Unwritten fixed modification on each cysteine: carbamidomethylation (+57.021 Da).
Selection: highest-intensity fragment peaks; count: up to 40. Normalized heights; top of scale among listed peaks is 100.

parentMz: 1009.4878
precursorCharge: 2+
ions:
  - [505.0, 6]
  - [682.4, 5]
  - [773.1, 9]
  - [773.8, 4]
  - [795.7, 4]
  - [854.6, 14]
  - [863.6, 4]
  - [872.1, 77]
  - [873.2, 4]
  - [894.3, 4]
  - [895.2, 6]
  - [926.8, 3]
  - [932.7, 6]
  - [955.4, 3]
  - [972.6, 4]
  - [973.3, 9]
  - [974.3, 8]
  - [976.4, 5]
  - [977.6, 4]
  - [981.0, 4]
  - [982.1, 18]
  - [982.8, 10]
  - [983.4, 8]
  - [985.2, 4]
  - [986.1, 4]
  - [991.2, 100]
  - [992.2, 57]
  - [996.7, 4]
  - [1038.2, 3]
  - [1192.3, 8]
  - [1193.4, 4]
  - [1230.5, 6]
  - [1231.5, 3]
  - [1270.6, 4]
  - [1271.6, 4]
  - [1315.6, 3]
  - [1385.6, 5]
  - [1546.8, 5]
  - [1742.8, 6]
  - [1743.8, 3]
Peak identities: 682.4 [y6]; 1270.6 [y11]; 1385.6 [y12 +D]; 1742.8 [y15 +PFL]; 872.1 [y15²⁺]; 976.4 [b8]; 1743.8 [y15 13C]
Rank 1: FQPFLDNNFNVAEFTSK
Posterior probability: 0.90
Modified residues: none | Calculated mass: 2016.9581 Da | Error: +1.4 ppm | Explained intensity: 24% | Bond coverage: 5 of 16 | Source protein: Conserved oligomeric Golgi complex subunit 5 (CHLRE_17g721900v5, A0A2K3CQD5) | Position in protein: 29-45 | Neutral mass: 2016.961 Da

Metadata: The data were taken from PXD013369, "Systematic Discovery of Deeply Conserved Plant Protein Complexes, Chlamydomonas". Organism of origin: Chlamydomonas reinhardtii. Recorded for this sample: run type: fraction series; strain: UTEX 2337 (cell wall-less); material: whole cells; extract: nuclear extract (CelLytic PN kit); method: size exclusion fractionation (BioSep-SEC-s4000), Orbitrap Fusion; fraction: 14. Enzyme used for proteolysis: trypsin. Expect fragment mass errors of up to 0.5 m/z.